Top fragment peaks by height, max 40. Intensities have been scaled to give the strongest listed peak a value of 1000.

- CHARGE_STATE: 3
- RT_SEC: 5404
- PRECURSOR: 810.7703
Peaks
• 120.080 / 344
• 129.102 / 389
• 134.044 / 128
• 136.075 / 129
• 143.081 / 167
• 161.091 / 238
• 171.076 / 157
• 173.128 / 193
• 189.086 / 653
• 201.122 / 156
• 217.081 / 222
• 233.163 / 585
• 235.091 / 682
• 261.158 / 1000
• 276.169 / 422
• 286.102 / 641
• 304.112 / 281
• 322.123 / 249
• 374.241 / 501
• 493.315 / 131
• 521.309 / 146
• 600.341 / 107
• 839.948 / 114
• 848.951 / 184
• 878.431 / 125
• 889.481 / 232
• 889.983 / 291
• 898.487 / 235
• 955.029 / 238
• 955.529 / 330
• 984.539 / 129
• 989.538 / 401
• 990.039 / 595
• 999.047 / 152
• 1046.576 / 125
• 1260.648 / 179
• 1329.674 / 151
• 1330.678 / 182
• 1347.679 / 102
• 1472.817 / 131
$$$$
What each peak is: 120.08: imm. F; 134.04: y1; 161.09: int ST-CO; 171.08: int ST-H2O; 173.13: int SI-CO; 189.09: int ST; 201.12: int SI; 217.08: y2-H2O; 233.16: a2; 235.09: y2; 261.16: b2; 276.17: int FK; 304.11: y3-H2O; 322.12: y3; 374.24: b3; 493.32: a4; 521.31: b4; 839.95: b15-H2O^2+; 848.95: b15^2+; 889.48: b16-H2O^2+; 889.98: b16-H2O^2+ 13C; 898.49: b16^2+; 955.03: b17^2+; 955.53: b17^2+ 13C; 989.54: b18-H2O^2+; 990.04: b18-NH3^2+; 1046.58: b19-NH3^2+; 1472.82: b13
Call: LFIFKPNSPSILDHSVISISTD
Reliability: 0.90
Next best: -
PTMs: none | Monoisotopic mass: 2429.2842 Da | Precursor mass error: +2.0 ppm | Intensity explained: 79% | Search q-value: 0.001 | Source protein: Dolichyl-diphosphooligosaccharide--protein glycosyltransferase subunit 3 (OST3, P48439) | Organism: Saccharomyces cerevisiae | Specificity: one end was not made by the enzyme

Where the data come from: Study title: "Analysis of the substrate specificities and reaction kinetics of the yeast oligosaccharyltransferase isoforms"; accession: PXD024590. The sample was prepared from Saccharomyces cerevisiae. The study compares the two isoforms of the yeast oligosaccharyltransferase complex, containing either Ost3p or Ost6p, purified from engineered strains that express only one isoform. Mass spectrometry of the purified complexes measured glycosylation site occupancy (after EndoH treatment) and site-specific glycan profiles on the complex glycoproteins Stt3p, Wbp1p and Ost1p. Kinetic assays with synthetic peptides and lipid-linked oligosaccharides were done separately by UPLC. Sample conditions: strain: BY4742 derivative; material: purified oligosaccharyltransferase complex; genotype: OST3 complex only (ost6 deletion, OST3 overexpression, OST4-1D4 tag); extract: tryptic peptides, EndoH deglycosylated. Protease used: trypsin. Measured on Q Exactive (HCD).